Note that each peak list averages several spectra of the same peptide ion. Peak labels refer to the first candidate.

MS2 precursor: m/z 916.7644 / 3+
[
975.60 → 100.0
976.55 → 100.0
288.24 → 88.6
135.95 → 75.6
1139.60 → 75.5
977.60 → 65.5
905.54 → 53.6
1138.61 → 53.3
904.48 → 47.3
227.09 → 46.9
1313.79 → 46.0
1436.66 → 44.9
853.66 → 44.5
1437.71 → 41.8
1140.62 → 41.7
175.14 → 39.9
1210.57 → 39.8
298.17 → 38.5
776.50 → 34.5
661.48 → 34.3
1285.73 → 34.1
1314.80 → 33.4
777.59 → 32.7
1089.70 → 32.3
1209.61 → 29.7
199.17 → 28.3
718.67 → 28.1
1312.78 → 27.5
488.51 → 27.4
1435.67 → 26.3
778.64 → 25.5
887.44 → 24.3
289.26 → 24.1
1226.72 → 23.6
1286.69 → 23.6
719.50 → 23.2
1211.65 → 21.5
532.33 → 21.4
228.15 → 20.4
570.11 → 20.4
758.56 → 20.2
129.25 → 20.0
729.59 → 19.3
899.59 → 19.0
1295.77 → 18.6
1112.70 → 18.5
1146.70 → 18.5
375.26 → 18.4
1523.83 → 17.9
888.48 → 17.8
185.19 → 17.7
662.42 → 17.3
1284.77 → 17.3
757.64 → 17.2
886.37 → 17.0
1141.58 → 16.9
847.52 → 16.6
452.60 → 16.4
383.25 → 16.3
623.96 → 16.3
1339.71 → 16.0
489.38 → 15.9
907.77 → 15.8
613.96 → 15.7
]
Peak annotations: y1 +R = 175.14, y2 +L = 288.24, y4 +ED = 532.33, y5 +E = 661.48, y6 +D = 776.50, y7 +Q[Deamidated] = 905.54, y8 +A = 976.55, y9 +Y = 1139.60, y10 +A = 1210.57, y11 +E = 1339.71, y12 +P = 1436.66, y12^2 = 718.67, y13 +S = 1523.83, b2 +LL = 227.09, b3 +R = 383.25, b6^2 +PGG = 298.17, b7 +Y = 757.64, b8 +F = 904.48, b9 +A = 975.60, b9^2 = 488.51, b10 +Y = 1138.61, b12 +SS = 1312.78, a2 = 199.17, a7 = 729.59, imm. Y = 135.95, y5 M+1 = 662.42, y8 M+1 = 977.60, y9 M+1 = 1140.62, y10 M+1 = 1211.65, y12 M+1 = 1437.71
Proposed peptides:
1. LLRPGGYFAYSSPEAYAQ[Deamidated]DEEDLR 99%
PTMs: deamidation on Q18

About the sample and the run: Species of origin: Zea mays. The technique used to fragment the peptides was HCD. Fragments were measured at unit resolution, so match them within 0.5 m/z.